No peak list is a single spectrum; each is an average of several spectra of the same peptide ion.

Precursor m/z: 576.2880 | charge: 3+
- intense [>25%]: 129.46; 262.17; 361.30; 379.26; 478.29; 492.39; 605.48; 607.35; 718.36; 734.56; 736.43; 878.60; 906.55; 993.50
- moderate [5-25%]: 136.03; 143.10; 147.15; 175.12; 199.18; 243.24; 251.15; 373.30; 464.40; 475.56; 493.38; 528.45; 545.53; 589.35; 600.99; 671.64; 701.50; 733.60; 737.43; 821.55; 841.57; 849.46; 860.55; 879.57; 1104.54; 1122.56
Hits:
- HLQIIESGLEESEDK (prob. 99%)
Formula: C73H119N19O29
Order not shown by the fragments: H1-L2, S12-E13
Annotation:
y1 147.15
b2 251.15
y2 262.17
b3-H2O 361.30
y3-H2O 373.30
b3 379.26
a4 464.40
y4 478.29
b4 492.39
b4+i 493.38
y5-H2O 589.35
b5 605.48
y5 607.35
y6-H2O 718.36
b13²⁺ 733.60
b6 734.56
y6 736.43
y6+i 737.43
b7 821.55
y7 849.46
b8-H2O 860.55
b8 878.60
b8+i 879.57
y8 906.55
y9 993.50
y10-H2O 1104.54
y10 1122.56

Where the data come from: Sample species: Zea mays. Acquired with HCD fragmentation. Fragment masses are of low resolution, good to about 0.5 m/z.